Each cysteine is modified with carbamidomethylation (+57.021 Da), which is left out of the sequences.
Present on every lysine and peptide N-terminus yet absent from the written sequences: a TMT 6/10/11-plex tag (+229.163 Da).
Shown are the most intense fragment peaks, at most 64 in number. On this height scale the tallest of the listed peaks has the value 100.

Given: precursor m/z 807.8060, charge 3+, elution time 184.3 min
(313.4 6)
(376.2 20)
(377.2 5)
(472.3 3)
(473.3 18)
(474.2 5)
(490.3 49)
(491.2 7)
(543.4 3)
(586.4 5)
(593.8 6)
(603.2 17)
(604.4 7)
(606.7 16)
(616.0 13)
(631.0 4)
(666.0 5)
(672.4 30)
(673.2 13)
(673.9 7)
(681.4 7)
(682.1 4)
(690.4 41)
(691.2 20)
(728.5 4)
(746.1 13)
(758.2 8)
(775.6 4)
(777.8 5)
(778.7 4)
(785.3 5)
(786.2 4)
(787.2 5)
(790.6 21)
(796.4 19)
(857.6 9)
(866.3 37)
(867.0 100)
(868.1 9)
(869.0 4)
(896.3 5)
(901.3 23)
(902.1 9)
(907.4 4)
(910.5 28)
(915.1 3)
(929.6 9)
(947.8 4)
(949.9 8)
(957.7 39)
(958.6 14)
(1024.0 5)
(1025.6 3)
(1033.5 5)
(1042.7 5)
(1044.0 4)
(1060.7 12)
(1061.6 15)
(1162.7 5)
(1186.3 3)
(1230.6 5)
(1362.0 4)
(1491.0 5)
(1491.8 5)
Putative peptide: LEAFLGSLTSLEQLSLNK (prob. 99%)
PTMs: only the fixed ones
Theoretical neutral mass: 2420.3932 Da
Mass error: +1.2 ppm
Observed mass: 2420.396 Da
Order not fixed by the main ion series: L1-A3, F4-T9, S10-E12, Q13-S15
Ions assigned:
(313.4 6) [?]
(376.2 20) [y1]
(377.2 5) [y1 isotope]
(472.3 3) [?]
(473.3 18) [y2-NH3]
(474.2 5) [y2-NH3 isotope]
(490.3 49) [y2]
(491.2 7) [y2 isotope]
(543.4 3) [b3]
(586.4 5) [y3-NH3]
(593.8 6) [?]
(603.2 17) [y3]
(604.4 7) [y3 isotope]
(606.7 16) [?]
(616.0 13) [b10-H2O^2+]
(631.0 4) [y9^2+]
(666.0 5) [?]
(672.4 30) [?]
(673.2 13) [?]
(673.9 7) [?]
(681.4 7) [?]
(682.1 4) [?]
(690.4 41) [y4 or b4]
(691.2 20) [?]
(728.5 4) [?]
(746.1 13) [b12^2+]
(758.2 8) [?]
(775.6 4) [?]
(777.8 5) [?]
(778.7 4) [?]
(785.3 5) [?]
(786.2 4) [?]
(787.2 5) [?]
(790.6 21) [?]
(796.4 19) [?]
(857.6 9) [b14-H2O^2+ or y14-H2O^2+]
(866.3 37) [y14^2+ or b14^2+]
(867.0 100) [?]
(868.1 9) [?]
(869.0 4) [?]
(896.3 5) [?]
(901.3 23) [?]
(902.1 9) [?]
(907.4 4) [?]
(910.5 28) [?]
(915.1 3) [?]
(929.6 9) [b7-H2O]
(947.8 4) [?]
(949.9 8) [?]
(957.7 39) [b16-H2O^2+]
(958.6 14) [?]
(1024.0 5) [?]
(1025.6 3) [?]
(1033.5 5) [?]
(1042.7 5) [?]
(1044.0 4) [?]
(1060.7 12) [y7 or b8]
(1061.6 15) [?]
(1162.7 5) [?]
(1186.3 3) [?]
(1230.6 5) [b10-H2O]
(1362.0 4) [?]
(1491.0 5) [?]
(1491.8 5) [?]

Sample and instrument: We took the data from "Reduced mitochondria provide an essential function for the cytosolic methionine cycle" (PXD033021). The sample under study is from Paratrimastix pyriformis. Cleaved with trypsin. MS/MS on Orbitrap Fusion, fragmentation by CID. Low-resolution MS/MS; allow 0.5 m/z on fragment masses.